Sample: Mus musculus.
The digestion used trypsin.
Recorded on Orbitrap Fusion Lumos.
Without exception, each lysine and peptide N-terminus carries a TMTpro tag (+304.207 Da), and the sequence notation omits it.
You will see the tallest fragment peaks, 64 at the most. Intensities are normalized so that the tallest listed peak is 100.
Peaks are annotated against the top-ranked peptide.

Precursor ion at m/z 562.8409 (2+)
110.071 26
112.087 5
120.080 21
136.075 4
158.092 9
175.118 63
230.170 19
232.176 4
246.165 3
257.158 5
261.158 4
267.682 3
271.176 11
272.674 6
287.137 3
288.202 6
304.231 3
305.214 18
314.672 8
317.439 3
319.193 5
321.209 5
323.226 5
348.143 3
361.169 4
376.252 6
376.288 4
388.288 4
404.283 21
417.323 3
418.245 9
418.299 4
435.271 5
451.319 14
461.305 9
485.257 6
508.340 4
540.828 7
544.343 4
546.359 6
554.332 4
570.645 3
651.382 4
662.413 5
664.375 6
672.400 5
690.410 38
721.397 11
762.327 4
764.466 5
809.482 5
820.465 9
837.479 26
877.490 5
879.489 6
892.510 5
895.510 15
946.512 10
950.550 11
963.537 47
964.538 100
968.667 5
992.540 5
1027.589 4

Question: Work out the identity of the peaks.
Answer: y1 175.118; y2 288.202; y3 435.271; y5 664.375; y6 721.397; b1 404.283; b2 461.305; b4 690.410; b5 837.479; y1-NH3 158.092; y2-NH3 271.176; y3-NH3 418.245; b3-H2O 544.343; b4-H2O 672.400; a1 376.288; a4 662.413; a5 809.482; parent-NH3²⁺ 554.332; int. GTQ 287.137; imm. R-NH3 112.087; imm. F 120.080; intact tag 305.214

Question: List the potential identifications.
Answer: VGTQFIR 0.95

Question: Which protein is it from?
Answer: Broad substrate specificity ATP-binding cassette transporter ABCG2 (Abcg2, Q7TMS5), residues 177 to 183.

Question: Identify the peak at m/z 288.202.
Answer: The annotation at m/z 288.202 is y2, which stands for the last 2 residues (IR), charge 1+.

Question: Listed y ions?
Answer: y1, y2, y3, y5 and y6.